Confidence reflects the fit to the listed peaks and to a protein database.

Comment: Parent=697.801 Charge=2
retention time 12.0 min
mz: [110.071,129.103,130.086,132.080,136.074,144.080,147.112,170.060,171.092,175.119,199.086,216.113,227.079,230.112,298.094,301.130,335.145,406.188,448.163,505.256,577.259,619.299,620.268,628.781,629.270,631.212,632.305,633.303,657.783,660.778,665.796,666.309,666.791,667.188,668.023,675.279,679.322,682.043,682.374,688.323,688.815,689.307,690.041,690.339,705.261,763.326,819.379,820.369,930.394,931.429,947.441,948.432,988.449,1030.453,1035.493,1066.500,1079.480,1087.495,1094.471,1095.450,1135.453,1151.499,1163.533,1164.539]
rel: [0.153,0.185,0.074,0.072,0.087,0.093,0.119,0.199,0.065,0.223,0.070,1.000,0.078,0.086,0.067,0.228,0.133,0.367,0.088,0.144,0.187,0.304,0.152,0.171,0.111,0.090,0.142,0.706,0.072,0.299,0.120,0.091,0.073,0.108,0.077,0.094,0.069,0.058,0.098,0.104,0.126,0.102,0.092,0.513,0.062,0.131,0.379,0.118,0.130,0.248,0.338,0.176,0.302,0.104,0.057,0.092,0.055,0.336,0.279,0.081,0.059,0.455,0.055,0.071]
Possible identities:
- [Carbamidomethyl]-WGM[Oxidation]QEANVAC[Carbamidomethyl]R (favoured)
Measured neutral mass: 1393.587 Da
Peak annotations:
mz,ion
175.119,y1
406.188,y3
505.256,y4
619.299,y5
690.339,y6
819.379,y7
947.441,y8
1094.471,y9
1151.499,y10
301.130,b2
448.163,b3
705.261,b5
1087.495,y10-64
216.113,a1

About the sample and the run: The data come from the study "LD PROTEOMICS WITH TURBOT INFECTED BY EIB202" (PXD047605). Organism(s): Scophthalmus maximus. Recorded for this sample: material: liver lipid droplets; time: 48 hours post-injection; treatment: PBS injection (control). Digestion: trypsin. These are HCD spectra acquired on Q Exactive HF.